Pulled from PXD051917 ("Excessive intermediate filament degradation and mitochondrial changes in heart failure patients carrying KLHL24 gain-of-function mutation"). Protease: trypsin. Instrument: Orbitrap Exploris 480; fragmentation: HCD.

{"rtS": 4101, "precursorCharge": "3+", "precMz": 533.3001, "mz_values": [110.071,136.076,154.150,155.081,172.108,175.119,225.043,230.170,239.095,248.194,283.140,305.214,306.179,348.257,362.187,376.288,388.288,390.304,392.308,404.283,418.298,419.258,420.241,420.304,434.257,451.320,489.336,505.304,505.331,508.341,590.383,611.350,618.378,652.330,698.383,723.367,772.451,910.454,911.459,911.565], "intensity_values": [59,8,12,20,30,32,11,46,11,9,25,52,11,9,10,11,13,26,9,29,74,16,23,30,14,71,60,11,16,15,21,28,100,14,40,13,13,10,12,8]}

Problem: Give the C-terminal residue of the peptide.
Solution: It is lysine (K).

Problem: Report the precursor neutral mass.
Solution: 1596.878 Da, i.e. (m/z − 1.00728) × 3.

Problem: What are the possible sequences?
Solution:
1. [TMTpro]-LAEPGQSC[Carbamidomethyl]K[TMTpro] (prob. 0.99)

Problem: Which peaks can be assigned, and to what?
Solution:
ion	m/z
int(PG)	155.081
int(PGQ)	283.140
cleaved tag	305.214
y2++	306.179
a1	390.304
b1	418.298
y1	451.320
b2	489.336
a3	590.383
y2	611.350
b3	618.378
y3	698.383
b5	772.451

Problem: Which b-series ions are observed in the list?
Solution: b1, b2, b3 and b5.

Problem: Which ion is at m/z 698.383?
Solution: It is y3 at m/z 698.383: the last 3 residues (SCK), charge 1+.